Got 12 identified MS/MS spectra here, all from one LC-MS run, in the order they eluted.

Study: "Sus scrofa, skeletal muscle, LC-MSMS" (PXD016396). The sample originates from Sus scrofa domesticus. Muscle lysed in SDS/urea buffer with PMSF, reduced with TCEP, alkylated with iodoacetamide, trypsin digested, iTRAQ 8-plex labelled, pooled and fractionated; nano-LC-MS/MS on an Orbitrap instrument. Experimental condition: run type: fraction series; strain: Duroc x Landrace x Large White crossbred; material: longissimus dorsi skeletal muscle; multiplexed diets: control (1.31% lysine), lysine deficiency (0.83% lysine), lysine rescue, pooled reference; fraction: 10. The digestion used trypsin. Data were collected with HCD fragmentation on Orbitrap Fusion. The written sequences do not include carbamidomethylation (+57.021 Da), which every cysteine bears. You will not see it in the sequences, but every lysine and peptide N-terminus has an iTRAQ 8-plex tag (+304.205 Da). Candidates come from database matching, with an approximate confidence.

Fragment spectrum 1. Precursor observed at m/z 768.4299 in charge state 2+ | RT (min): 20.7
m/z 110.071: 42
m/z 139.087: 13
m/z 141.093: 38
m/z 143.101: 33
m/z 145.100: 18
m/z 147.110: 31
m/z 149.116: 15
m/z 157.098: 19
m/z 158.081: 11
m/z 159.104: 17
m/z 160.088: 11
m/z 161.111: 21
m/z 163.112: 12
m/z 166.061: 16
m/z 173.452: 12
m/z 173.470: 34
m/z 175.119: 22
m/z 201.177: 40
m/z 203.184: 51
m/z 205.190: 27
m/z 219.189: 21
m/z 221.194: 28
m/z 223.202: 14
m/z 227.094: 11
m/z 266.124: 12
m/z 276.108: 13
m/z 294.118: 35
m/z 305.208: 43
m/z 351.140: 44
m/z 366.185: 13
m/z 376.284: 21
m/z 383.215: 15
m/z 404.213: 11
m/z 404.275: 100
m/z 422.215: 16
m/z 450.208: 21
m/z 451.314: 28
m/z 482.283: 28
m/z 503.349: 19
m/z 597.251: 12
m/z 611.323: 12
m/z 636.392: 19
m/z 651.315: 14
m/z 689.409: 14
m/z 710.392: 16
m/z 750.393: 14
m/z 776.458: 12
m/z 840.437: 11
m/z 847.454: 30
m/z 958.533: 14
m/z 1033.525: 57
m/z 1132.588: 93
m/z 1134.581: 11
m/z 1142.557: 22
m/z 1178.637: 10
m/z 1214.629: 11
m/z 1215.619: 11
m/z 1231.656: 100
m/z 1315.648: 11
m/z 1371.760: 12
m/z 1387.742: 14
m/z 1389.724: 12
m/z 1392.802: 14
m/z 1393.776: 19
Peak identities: 404.275: b1 | 1132.588: y10 | 1033.525: y9 | 110.071: H immonium | 847.454: y7 | 482.283: y4 | 175.119: y1 | 376.284: a1 | 503.349: b2 | 710.392: y6 | 383.215: y3 | 689.409: b4 | 366.185: y3-NH3 | 611.323: y5
Candidates, best first: {"VVGEHVEVHAR": "very high"}
Calculated mass: 1534.8523 Da
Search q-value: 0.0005
Residues whose order the peaks leave open: G3-E4, H9-A10

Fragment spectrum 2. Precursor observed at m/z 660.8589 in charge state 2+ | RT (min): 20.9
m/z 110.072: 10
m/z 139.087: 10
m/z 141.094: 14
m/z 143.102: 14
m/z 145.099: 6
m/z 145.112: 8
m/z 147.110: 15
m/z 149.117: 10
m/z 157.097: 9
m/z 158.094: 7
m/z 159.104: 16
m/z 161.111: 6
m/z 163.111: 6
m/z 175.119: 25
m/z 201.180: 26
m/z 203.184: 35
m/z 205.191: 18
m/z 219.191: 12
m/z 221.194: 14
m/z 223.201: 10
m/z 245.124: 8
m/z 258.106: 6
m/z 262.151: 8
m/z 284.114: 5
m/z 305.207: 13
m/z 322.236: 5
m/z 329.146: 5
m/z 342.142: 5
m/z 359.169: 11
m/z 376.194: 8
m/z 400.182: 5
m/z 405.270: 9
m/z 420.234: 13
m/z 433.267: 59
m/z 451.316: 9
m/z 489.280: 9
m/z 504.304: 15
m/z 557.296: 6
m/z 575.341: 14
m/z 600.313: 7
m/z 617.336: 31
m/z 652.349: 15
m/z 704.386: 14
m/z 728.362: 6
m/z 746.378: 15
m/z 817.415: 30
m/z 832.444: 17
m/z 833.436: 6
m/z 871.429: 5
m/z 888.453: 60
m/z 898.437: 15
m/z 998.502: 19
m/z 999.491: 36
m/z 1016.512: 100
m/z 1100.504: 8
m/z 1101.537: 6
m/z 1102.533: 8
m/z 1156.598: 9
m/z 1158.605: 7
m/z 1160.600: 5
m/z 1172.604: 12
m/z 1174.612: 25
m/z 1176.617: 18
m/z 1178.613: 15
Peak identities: 888.453: y8 | 433.267: b1 | 617.336: y5 | 817.415: y7 | 175.119: y1 | 832.444: b5 | 652.349: precursor-NH3++ | 746.378: y6 | 504.304: b2 | 704.386: b4 | 575.341: b3 | 359.169: y3-NH3 | 405.270: a1 | 489.280: y4 | 376.194: y3 | 245.124: y2-NH3 | 262.151: y2 | 600.313: y5-NH3 | 158.094: y1-NH3 | 728.362: y6-H2O | 871.429: y8-NH3 | 400.182: internal AAEQ | 329.146: internal AEQ
Candidates, best first: {"QAAEQLNSR": "very high"}
Calculated mass: 1319.7100 Da
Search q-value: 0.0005
Residues whose order the peaks leave open: none

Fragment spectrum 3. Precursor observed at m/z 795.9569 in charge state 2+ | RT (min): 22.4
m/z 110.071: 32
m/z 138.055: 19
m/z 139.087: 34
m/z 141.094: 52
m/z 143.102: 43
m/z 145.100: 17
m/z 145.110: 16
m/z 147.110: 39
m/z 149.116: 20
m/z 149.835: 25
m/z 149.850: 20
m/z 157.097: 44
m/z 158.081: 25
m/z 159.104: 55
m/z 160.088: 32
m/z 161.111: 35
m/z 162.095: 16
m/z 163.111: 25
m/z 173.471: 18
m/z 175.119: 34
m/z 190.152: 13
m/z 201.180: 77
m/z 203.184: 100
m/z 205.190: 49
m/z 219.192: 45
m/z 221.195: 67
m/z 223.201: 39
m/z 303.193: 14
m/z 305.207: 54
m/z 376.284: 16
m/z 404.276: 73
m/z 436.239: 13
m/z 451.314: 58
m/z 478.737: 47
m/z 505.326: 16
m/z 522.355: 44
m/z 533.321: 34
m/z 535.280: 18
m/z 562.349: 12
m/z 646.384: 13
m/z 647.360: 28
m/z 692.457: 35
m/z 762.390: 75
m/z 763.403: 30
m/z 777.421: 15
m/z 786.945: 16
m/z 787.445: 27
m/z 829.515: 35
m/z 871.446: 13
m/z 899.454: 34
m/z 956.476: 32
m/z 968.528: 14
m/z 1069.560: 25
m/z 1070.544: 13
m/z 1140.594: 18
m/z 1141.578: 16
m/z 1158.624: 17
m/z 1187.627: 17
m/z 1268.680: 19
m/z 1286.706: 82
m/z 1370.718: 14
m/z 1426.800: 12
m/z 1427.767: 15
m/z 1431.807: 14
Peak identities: 762.390: b4 | 404.276: b1 | 451.314: y1 | 478.737: b6++ | 522.355: y2 | 829.515: y5 | 692.457: y4 | 899.454: b5 | 533.321: b2 | 956.476: b6 | 110.071: H immonium | 647.360: b3 | 787.445: precursor-NH3++ | 1069.560: b7 | 1140.594: b8 | 535.280: b7++ | 1187.627: y8 | 786.945: precursor-H2O++ | 505.326: a2 | 376.284: a1
Candidates, best first: {"VENDHGIAK": "very high"}
Calculated mass: 1589.8987 Da
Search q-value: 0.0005
Residues whose order the peaks leave open: none

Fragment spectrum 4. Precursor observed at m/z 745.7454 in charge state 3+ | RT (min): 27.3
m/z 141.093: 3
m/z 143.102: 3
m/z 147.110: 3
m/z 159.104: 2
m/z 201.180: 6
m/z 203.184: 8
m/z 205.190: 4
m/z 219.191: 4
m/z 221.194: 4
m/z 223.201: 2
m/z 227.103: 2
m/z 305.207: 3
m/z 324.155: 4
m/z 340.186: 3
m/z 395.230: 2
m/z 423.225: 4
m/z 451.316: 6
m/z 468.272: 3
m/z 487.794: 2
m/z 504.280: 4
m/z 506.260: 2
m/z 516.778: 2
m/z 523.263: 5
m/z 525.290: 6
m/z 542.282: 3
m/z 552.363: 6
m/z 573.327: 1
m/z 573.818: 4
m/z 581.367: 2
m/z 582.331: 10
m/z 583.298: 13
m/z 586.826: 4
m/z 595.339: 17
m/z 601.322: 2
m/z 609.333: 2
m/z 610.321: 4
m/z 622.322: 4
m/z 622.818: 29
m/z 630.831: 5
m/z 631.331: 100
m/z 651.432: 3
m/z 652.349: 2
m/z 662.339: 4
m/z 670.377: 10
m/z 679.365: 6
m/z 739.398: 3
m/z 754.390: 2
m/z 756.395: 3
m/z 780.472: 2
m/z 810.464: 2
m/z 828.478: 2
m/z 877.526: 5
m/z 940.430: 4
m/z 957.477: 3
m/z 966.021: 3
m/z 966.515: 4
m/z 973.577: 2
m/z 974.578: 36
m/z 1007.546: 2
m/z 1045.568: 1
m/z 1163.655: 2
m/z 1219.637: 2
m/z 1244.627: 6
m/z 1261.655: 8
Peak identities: 631.331: b8++ | 974.578: y6 | 622.818: b8-NH3++ | 583.298: b2 | 1261.655: b8 | 451.316: y1 | 1244.627: b8-NH3 | 525.290: b6++ | 552.363: y2 | 523.263: internal PGRPD | 877.526: y5 | 423.225: internal PPEV | 622.322: b8-H2O++ | 324.155: internal PPE | 573.818: b7++ | 651.432: y3 | 739.398: b3 | 468.272: b1 | 487.794: y6++ | 780.472: y4 | 227.103: internal PE | 516.778: b6-NH3++
Candidates, best first: {"YDRPGRPDPPEVTK": "very high"}
Calculated mass: 2234.2269 Da
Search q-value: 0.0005
Residues whose order the peaks leave open: P4-R6

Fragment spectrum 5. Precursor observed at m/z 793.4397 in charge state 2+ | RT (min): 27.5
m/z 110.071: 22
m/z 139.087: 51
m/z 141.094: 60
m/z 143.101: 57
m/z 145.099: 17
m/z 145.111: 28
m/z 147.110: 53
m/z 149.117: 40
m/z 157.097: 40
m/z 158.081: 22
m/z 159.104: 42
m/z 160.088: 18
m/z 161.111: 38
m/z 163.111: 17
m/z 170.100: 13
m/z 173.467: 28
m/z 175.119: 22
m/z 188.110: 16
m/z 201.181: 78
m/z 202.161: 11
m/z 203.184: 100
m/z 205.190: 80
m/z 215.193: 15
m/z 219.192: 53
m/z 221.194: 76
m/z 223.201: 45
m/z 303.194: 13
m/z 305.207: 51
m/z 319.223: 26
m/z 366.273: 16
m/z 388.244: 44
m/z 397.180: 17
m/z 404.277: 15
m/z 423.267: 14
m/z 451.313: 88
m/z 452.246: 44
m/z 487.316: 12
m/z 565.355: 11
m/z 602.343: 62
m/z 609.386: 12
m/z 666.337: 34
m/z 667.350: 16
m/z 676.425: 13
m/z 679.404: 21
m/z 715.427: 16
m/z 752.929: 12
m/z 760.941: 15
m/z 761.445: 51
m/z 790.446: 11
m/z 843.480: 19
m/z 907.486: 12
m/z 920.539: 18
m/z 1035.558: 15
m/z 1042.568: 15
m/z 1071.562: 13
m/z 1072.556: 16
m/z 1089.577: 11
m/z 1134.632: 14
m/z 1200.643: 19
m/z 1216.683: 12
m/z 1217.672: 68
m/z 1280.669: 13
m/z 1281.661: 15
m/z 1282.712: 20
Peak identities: 451.313: y1 | 602.343: b3-CH4SO | 761.445: precursor-CH4SO++ | 452.246: b1 | 666.337: b3 | 679.404: y3 | 843.480: b5-CH4SO | 920.539: y5 | 715.427: b4-CH4SO | 1072.556: b7-CH4SO 13C | 1035.558: y6 | 1134.632: y7 | 1071.562: b7-CH4SO | 907.486: b5 | 487.316: b2-CH4SO | 565.355: y2
Candidates, best first: {"M(+15.99)VDLQNNK": "high"}
Calculated mass: 1584.8755 Da
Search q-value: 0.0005
Protein: Asporin (ASPN, A0A8D1VZA0)
Species: Sus scrofa
Residues whose order the peaks leave open: L4-Q5

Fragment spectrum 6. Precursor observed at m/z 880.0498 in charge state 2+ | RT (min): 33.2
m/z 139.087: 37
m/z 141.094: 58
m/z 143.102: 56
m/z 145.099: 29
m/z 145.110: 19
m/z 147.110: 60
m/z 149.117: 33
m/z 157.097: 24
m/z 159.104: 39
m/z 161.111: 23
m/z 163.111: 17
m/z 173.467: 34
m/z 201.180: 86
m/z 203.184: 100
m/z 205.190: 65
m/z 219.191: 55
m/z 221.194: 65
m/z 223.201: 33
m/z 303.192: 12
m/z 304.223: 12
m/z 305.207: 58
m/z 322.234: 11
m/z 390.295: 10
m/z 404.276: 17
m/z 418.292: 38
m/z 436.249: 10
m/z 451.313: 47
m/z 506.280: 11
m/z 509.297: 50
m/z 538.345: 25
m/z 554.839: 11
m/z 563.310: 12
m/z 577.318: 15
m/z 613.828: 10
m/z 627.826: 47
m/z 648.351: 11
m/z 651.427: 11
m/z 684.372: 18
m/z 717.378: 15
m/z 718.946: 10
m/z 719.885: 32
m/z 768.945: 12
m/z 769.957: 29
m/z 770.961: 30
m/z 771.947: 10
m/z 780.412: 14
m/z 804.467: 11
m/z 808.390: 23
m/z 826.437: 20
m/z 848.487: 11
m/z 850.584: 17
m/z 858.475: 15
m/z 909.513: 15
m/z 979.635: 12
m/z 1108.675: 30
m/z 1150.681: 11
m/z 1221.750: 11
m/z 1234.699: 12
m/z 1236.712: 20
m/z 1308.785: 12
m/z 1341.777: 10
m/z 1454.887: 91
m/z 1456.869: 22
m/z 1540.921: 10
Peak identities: 305.207: cleaved tag | 451.313: y1 | 418.292: b1 | 1108.675: b4 | 538.345: y2 | 850.584: b2 | 909.513: y5 | 1308.785: b6 | 979.635: b3 | 1221.750: b5 | 554.839: b4++ | 651.427: y3 | 390.295: a1
Candidates, best first: {"LKEEISK": "high"}
Calculated mass: 1758.1019 Da
Residues whose order the peaks leave open: none

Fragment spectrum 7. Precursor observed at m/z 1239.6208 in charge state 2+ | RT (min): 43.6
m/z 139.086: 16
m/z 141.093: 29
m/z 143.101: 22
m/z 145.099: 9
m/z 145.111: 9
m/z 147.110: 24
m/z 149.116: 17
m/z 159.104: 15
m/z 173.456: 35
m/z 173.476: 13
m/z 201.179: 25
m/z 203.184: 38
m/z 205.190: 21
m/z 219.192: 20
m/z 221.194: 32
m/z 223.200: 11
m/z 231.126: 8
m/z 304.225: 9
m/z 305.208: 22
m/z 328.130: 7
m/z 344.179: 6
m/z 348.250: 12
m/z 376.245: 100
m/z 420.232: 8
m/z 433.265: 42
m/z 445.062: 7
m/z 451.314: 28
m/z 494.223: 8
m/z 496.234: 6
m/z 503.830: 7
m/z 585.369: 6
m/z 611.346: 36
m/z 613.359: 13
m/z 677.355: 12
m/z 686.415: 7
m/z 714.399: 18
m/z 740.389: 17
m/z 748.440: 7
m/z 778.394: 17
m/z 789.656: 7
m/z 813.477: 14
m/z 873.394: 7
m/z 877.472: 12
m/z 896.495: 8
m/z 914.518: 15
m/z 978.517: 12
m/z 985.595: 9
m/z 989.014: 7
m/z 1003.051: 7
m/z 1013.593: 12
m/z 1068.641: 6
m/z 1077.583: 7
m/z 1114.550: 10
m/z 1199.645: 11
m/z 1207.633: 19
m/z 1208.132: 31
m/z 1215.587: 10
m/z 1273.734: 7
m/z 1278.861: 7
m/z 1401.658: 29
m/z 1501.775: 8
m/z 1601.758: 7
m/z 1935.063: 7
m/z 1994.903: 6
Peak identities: 376.245: b1 | 433.265: b2 | 611.346: y2 | 1401.658: y9 | 451.314: y1 | 305.208: cleaved tag | 714.399: b5-CH4SO | 740.389: y3 | 778.394: b5 | 914.518: b7-CH4SO | 813.477: b6-CH4SO | 613.359: b4-CH4SO | 348.250: a1 | 677.355: b4 | 978.517: b7 | 877.472: b6 | 1199.645: b10-CH4SO | 1215.587: y7 | 1114.550: y6 | 1077.583: b8 | 1601.758: y11 | 344.179: internal TLE
Candidates, best first: {"AGPM(+15.99)TVTVGETCTLECK": "very high"}
Calculated mass: 2477.2425 Da
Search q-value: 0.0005
Residues whose order the peaks leave open: P3-M4, G9-E10, C12-L14

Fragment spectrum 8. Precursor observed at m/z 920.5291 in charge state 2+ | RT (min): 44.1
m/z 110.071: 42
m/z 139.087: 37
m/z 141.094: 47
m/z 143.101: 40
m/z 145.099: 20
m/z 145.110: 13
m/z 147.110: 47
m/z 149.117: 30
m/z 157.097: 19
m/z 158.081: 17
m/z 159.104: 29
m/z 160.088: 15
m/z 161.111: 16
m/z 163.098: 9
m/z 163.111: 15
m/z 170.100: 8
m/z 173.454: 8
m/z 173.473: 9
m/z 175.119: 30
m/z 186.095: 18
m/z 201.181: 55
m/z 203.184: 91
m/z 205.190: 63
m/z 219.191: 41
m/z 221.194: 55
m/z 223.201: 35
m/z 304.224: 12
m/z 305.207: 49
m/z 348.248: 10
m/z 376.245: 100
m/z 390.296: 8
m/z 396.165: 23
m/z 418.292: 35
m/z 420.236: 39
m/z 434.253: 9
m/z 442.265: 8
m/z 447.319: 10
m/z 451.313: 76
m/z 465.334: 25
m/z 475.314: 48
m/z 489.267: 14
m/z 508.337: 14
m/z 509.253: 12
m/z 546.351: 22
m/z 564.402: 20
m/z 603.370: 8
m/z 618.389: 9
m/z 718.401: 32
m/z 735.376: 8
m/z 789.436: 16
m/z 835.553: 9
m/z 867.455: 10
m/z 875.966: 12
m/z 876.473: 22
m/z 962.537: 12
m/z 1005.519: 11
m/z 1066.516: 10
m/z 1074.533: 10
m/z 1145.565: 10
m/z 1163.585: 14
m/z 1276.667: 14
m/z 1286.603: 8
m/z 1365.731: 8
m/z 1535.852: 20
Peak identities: 376.245: b1 | 451.313: y1 | 475.314: b2 | 718.401: b5 | 876.473: b7 | 546.351: b3 | 564.402: y2 | 789.436: b6 | 1163.585: b10 | 1276.667: b11 | 1005.519: b8 | 447.319: a2 | 1074.533: b9-H2O | 1145.565: b10-H2O | 348.248: a1 | 835.553: y5 | 1365.731: y11 | 603.370: b4
Candidates, best first: {"AVAGDASESALLK": "very high"}
Calculated mass: 1839.0563 Da
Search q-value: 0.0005
Residues whose order the peaks leave open: S9-A10

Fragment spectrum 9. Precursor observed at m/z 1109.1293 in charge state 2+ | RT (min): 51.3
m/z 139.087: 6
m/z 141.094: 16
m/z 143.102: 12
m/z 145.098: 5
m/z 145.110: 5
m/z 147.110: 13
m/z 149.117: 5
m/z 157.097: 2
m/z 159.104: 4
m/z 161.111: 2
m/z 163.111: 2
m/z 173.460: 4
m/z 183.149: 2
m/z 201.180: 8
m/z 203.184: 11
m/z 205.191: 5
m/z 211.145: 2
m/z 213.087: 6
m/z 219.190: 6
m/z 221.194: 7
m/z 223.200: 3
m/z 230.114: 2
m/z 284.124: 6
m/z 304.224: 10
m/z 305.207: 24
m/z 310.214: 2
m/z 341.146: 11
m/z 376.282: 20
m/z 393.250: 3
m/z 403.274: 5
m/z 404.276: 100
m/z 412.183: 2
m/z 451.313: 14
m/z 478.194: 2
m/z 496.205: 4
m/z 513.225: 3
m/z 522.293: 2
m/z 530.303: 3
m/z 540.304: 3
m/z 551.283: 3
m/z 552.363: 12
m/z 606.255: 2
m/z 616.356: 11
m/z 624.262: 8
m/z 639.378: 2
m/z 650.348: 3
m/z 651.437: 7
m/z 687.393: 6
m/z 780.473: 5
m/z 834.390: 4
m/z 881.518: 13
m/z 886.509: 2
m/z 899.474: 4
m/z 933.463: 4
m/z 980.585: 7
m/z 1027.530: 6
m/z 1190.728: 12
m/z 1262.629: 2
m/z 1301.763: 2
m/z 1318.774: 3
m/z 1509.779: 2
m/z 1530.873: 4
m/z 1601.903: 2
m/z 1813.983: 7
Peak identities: 404.276: b1 | 376.282: a1 | 451.313: y1 | 881.518: y5 | 552.363: y2 | 1190.728: y8 | 616.356: b3 | 341.146: internal PDQ | 624.262: internal PDAPDQ | 980.585: y6 | 651.437: y3 | 1813.983: y14 | 1027.530: b7 | 687.393: b4 | 213.087: internal PD | 284.124: internal PDA | 780.473: y4 | 899.474: b6 | 496.205: internal PDAPD | 1530.873: y11 | 650.348: internal PDQPIV | 551.283: internal PDQPI | 1318.774: y9 | 1301.763: y9-NH3 | 183.149: internal PI-CO | 1601.903: y12 | 412.183: internal APDQ | 211.145: internal PI
Candidates, best first: {"VPDAPDQPIVTEVTK": "very high"}
Calculated mass: 2216.2514 Da
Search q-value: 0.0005
Residues whose order the peaks leave open: P2-D3, P5-D6, P8-I9

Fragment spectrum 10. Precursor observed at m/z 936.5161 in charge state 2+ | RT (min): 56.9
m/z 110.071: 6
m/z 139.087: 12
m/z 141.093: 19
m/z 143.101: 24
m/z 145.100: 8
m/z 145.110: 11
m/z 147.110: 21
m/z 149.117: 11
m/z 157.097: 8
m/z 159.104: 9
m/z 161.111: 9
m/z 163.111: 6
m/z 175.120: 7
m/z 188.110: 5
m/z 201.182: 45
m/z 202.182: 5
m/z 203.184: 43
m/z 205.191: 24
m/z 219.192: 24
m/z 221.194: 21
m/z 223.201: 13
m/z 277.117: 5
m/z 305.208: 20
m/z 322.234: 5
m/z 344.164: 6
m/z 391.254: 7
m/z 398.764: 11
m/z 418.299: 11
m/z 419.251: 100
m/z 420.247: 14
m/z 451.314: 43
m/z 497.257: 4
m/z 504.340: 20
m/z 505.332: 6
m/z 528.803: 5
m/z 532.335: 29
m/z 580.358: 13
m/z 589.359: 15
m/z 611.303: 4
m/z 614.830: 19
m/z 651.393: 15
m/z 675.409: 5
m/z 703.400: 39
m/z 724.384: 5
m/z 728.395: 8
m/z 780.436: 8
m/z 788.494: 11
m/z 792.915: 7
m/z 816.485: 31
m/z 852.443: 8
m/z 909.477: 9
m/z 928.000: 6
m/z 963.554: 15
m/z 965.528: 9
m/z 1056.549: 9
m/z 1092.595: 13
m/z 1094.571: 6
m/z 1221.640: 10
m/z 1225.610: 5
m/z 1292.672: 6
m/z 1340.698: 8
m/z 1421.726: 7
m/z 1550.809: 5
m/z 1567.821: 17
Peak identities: 419.251: b1 | 451.314: y1 | 703.400: b4 | 816.485: b5 | 532.335: b2 | 504.340: a2 | 651.393: y3 | 963.554: b6 | 589.359: b3 | 580.358: y2 | 1092.595: b7 | 788.494: a5 | 1221.640: b8 | 1056.549: y6 | 909.477: y5 | 780.436: y4 | 1340.698: y9 | 391.254: a1 | 1421.726: b10 | 1292.672: b9 | 928.000: precursor-NH3++ | 675.409: a4 | 277.117: internal FE
Candidates, best first: {"NIGNLFEEAEK": "very high"}
Calculated mass: 1871.0250 Da
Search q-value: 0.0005
Residues whose order the peaks leave open: none

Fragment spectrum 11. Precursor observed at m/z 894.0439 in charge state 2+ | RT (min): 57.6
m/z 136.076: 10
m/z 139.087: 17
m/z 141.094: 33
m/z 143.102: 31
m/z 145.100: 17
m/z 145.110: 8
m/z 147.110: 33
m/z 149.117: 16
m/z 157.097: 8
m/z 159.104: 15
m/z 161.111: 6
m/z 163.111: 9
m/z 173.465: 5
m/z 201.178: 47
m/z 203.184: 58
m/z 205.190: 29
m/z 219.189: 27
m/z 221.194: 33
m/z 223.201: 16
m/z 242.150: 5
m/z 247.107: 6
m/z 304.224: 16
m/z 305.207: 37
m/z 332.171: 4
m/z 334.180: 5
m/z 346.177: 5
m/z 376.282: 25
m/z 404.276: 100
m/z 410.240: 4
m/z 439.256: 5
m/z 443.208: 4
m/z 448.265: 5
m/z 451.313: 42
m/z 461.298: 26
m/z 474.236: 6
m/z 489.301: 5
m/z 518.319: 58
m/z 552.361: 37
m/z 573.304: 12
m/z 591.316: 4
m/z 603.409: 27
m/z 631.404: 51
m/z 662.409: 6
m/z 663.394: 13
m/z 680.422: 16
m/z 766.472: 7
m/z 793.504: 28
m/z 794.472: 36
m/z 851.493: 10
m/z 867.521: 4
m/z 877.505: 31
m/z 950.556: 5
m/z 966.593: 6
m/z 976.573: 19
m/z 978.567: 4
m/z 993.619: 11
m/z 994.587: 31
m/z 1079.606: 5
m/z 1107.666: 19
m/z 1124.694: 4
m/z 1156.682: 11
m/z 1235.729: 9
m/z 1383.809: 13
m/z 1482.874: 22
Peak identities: 404.276: b1 | 518.319: b3 | 631.404: b4 | 451.313: y1 | 552.361: y2 | 794.472: b5 | 994.587: b7 | 877.505: b6-H2O | 793.504: y4 | 603.409: a4 | 461.298: b2 | 376.282: a1 | 976.573: b7-H2O | 1107.666: b8 | 680.422: y3 | 663.394: y3-NH3 | 1383.809: y10 | 993.619: y6 | 1156.682: y7 | 136.076: Y immonium | 1235.729: b9 | 766.472: a5 | 662.409: y3-H2O | 966.593: a7 | 242.150: internal LQ
Candidates, best first: {"VGGIYTVLQTK": "very high"}
Calculated mass: 1786.0814 Da
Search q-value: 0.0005
Residues whose order the peaks leave open: T6-V7

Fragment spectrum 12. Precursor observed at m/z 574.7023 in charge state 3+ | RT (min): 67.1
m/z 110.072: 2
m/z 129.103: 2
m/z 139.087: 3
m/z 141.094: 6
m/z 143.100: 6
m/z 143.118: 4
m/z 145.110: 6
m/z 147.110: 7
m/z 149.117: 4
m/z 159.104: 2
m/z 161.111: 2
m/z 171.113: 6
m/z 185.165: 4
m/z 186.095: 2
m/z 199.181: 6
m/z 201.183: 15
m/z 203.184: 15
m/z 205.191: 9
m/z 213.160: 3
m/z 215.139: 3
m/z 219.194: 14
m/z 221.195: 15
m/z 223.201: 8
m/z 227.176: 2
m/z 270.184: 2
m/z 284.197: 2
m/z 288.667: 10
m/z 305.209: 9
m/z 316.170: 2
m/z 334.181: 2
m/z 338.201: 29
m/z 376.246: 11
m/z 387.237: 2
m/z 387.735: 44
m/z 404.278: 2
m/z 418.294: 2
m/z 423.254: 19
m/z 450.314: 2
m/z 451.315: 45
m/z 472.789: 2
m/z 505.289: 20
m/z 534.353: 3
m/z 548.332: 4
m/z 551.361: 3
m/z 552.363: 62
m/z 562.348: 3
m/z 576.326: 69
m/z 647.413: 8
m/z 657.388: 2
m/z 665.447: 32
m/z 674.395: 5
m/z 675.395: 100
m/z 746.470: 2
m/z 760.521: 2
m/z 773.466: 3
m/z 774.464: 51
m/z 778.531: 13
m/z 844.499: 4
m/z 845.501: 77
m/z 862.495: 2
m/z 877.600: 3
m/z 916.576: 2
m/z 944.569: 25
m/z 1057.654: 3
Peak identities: 675.395: b4 | 845.501: b6 | 576.326: b3 | 552.363: y2 | 774.464: b5 | 451.315: y1 | 665.447: y3 | 944.569: b7 | 505.289: b2 | 778.531: y4 | 376.246: b1 | 305.209: cleaved tag | 171.113: internal AV | 199.181: internal LL-CO | 143.118: internal AV-CO | 548.332: a3 | 185.165: internal VL-CO | 877.600: y5 | 534.353: y2-H2O | 1057.654: b8 | 213.160: internal VL | 215.139: internal LT | 227.176: internal LL | 760.521: y4-H2O | 746.470: a5 | 657.388: b4-H2O | 284.197: internal AVL | 916.576: a7
Candidates, best first: {"AEAVVAVLLTK": "very high"}
Calculated mass: 1721.0912 Da
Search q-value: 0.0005
Residues whose order the peaks leave open: none